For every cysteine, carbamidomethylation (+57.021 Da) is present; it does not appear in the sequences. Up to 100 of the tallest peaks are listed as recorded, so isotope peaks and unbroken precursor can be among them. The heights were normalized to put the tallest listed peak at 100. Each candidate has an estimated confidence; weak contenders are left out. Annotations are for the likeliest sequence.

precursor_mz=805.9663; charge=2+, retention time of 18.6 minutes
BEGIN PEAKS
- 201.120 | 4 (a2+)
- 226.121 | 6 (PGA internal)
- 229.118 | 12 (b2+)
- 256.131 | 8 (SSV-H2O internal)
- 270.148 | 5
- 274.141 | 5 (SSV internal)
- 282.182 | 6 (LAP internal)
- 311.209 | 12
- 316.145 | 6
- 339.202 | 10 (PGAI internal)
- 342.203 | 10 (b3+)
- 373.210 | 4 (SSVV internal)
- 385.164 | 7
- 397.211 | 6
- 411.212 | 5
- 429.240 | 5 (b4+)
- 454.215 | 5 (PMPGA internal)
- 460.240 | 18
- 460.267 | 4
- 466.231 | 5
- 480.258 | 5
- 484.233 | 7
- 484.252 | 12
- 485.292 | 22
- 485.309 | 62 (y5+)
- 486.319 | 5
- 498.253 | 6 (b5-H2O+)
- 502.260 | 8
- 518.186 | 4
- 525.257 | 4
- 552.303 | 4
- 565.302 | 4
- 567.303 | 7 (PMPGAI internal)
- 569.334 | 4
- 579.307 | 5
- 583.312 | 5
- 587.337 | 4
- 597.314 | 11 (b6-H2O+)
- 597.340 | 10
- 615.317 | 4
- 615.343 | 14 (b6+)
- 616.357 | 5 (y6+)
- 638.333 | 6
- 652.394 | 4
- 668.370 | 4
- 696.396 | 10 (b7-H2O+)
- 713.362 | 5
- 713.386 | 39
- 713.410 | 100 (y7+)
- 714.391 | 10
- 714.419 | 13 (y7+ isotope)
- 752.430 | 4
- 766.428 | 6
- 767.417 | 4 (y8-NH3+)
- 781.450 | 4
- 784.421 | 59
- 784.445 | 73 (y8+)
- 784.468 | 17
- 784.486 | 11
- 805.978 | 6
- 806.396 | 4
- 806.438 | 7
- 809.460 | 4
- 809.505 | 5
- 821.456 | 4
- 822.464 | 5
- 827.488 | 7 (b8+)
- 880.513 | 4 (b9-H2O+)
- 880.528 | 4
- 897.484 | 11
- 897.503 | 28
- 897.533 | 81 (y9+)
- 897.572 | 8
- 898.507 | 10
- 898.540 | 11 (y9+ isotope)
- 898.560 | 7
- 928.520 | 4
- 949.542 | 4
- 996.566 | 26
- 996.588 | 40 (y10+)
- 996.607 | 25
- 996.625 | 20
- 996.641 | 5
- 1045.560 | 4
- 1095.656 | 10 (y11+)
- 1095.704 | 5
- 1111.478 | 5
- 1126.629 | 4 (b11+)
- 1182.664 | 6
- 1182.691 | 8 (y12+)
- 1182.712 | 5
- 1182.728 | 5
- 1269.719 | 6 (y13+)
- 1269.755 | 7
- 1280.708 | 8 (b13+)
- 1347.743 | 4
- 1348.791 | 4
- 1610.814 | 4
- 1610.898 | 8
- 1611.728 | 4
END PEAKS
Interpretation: LDLSSVVLAPMPGAIK [99%]
Calculated monoisotopic mass: 1609.9113 Da; Cleavages seen: 11 of 15; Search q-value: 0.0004; Protein match: Propionyl-CoA carboxylase alpha chain, mitochondrial (A0A0K0ER14)

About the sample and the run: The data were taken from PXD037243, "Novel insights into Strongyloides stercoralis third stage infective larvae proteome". Species of origin: Strongyloides stercoralis. The study characterises the proteome of Strongyloides stercoralis infective third-stage larvae (iL3) cultured from the stool of an infected person. Identified proteins were annotated by GO and InterPro terms and screened for low homology and predicted B-cell epitopes to propose serodiagnostic candidates. There is no comparison between conditions. Sample details: material: infective third-stage larvae (iL3); time: 3 days agar plate culture; extract: RapiGest SF in TEAB lysate, tryptic digest. The digestion used trypsin. The spectra were recorded on TripleTOF 5600.